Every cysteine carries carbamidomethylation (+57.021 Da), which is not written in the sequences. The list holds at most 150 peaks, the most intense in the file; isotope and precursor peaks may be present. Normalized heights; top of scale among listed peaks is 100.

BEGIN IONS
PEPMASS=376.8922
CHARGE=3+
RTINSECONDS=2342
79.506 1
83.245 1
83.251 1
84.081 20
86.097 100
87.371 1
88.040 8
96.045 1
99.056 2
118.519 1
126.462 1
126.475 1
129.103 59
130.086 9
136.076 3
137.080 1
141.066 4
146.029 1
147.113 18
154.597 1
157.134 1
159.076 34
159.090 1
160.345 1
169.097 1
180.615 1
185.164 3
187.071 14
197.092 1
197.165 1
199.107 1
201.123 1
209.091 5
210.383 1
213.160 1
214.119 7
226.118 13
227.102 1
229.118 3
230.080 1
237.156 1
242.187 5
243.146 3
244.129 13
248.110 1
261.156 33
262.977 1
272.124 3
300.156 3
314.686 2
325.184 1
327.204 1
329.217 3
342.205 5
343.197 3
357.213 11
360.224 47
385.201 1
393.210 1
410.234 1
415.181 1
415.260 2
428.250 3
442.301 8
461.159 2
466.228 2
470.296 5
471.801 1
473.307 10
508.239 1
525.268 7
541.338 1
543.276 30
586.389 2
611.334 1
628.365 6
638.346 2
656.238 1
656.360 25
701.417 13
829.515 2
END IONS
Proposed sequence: DALKDIIVNK (0.99)
PTMs: none
Precursor error: -0.2 ppm
Intensity explained: 87%
Bonds covered: 8 of 9
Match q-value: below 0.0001
Source protein: Pyrroloquinoline quinone-dependent pyranose dehydrogenase beta-propeller domain-containing protein (SMACR_09305, A0A8S8ZWW0)
Fragment assignments:
m/z 84.081: Imm-K-NH3
m/z 86.097: Imm-L/I
m/z 88.040: a1
m/z 129.103: y1-H2O
m/z 130.086: y1-NH3
m/z 147.113: y1
m/z 159.076: a2
m/z 180.615: y3^2
m/z 185.164: internal IV-CO
m/z 187.071: b2
m/z 201.123: internal DI-CO
m/z 213.160: internal IV
m/z 214.119: internal VN
m/z 229.118: internal DI
m/z 237.156: y4^2
m/z 242.187: internal LK
m/z 243.146: y2-H2O
m/z 244.129: y2-NH3
m/z 261.156: y2
m/z 300.156: b3
m/z 327.204: internal IVN
m/z 342.205: y6-H2O^2
m/z 343.197: y3-NH3
m/z 357.213: internal LKD
m/z 360.224: y3
m/z 415.260: y7^2
m/z 428.250: b4
m/z 470.296: internal LKDI
m/z 471.801: y8^2
m/z 473.307: y4
m/z 525.268: b5-H2O
m/z 543.276: b5
m/z 586.389: y5
m/z 628.365: a6
m/z 638.346: b6-H2O
m/z 656.360: b6
m/z 701.417: y6
m/z 829.515: y7

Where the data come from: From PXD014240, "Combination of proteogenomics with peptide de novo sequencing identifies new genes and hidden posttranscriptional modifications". The origin of the sample is Sordaria macrospora. Recorded for this sample: strain: R19027 (wild type); genotype: wild type; genome: PRJNA391581; material: mycelium; time: 7 days; medium: BMM liquid medium; method: trypsin digestion, pH 8. Protein cleavage by trypsin.